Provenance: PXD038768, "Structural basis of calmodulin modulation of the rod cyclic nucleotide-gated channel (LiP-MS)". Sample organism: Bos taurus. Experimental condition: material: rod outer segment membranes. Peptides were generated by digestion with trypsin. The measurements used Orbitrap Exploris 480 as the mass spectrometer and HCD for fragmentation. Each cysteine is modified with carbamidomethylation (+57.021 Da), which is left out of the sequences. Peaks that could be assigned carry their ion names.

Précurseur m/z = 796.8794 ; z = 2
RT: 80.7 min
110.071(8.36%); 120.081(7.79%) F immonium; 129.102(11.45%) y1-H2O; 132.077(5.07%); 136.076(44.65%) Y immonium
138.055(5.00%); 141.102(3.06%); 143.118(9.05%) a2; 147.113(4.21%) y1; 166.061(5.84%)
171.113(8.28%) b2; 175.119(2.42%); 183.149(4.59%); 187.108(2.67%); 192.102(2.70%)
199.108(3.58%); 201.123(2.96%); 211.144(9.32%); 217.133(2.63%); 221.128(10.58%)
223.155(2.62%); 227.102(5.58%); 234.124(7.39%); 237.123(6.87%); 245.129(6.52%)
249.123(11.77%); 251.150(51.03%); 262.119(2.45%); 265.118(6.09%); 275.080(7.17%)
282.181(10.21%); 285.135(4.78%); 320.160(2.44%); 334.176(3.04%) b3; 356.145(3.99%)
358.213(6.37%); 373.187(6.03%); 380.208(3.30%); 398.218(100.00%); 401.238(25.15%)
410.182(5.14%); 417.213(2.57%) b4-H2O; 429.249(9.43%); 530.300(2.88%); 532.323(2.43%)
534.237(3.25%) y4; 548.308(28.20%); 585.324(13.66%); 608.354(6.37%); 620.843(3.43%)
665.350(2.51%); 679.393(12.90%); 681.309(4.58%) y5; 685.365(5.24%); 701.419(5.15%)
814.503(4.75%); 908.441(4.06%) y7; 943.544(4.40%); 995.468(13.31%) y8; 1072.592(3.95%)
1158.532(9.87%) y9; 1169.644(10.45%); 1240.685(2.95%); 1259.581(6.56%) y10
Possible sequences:
#1 VAYTYSINFEEEK 99%
Molecular formula: C73H105N15O25 | Calculated mass: 1591.7406 Da | Error: +2.3 ppm | Share of listed intensity explained: 22% | Bonds covered: 8 of 12 | Protein match: Transmembrane 9 superfamily member (TM9SF2, A0AAA9SD81) | Taxon: Bos taurus